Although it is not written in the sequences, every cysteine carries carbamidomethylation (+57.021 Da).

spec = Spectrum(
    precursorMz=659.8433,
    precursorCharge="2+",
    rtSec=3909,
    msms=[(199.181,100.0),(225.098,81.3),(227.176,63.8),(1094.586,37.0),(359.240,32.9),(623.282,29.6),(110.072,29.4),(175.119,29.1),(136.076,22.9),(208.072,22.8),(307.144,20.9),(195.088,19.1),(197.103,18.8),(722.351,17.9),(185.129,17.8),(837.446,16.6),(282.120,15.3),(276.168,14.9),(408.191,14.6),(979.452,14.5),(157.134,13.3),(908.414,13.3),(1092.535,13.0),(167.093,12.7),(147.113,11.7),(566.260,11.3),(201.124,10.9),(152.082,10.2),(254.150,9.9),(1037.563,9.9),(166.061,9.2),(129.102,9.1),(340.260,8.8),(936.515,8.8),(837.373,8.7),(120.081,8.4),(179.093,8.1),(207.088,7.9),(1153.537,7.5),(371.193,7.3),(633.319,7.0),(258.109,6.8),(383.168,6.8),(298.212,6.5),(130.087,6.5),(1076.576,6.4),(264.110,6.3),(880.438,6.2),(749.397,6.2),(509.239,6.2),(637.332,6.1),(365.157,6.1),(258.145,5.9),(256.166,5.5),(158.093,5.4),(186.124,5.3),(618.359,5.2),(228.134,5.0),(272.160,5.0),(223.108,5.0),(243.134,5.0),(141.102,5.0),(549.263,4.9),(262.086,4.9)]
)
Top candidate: SHGTVSIYDALR
Probability correct: 0.50
Lower-ranked matches: SHGTVSIYDAIR (prob. 0.50)
Matched peaks under the best match: 110.07: imm H, 136.08: imm Y, 158.09: y(1)-17, 175.12: y(1), 197.10: a(2), 207.09: b(2)-18, 225.10: b(2), 258.15: int. GTV, 264.11: b(3)-18, 282.12: b(3), 359.24: y(3), 365.16: b(4)-18, 383.17: b(4), 637.33: y(5), 837.45: y(7), 936.52: y(8), 1037.56: y(9), 1076.58: y(10)-18, 1094.59: y(10)

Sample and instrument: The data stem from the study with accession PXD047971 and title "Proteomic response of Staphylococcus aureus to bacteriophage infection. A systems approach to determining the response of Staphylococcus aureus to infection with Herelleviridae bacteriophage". Species sampled: Staphylococcus aureus. Cleaved with trypsin. Acquired on Q Exactive HF.